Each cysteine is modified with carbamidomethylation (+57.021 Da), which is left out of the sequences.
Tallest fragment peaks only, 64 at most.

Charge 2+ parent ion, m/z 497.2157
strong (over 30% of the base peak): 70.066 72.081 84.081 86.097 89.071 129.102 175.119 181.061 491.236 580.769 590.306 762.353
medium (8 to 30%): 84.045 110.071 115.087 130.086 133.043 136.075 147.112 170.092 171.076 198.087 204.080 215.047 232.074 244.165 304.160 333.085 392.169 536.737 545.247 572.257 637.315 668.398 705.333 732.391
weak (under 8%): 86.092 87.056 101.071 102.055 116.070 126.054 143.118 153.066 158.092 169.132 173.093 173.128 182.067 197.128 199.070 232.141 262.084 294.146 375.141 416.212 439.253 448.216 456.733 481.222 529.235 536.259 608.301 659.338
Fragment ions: 175.119 y1, 232.141 y2, 392.169 y3, 491.236 y4, 590.306 y5, 705.333 y6, 762.353 y7, 232.074 b2, 158.092 y1-NH3, 375.141 y3-NH3, 204.080 a2, 333.085 internal-CGD, 72.081 imm. V, 133.043 imm. C(cam)
Plausible peptides:
- ACGDVVCGR [confident, 99%]
Elemental formula: C37H64N14O14S2; Precursor mass error: +0.1 ppm; Share of listed intensity explained: 31%; Bonds covered: 7 of 8; Precursor neutral mass: 992.417 Da

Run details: The material is from Mytilus edulis. The sample: material: digestive gland mitochondria; extract: phosphoprotein enrichment; treatment: normoxic control. Enzyme used for proteolysis: trypsin. Acquisition was done on Q Exactive.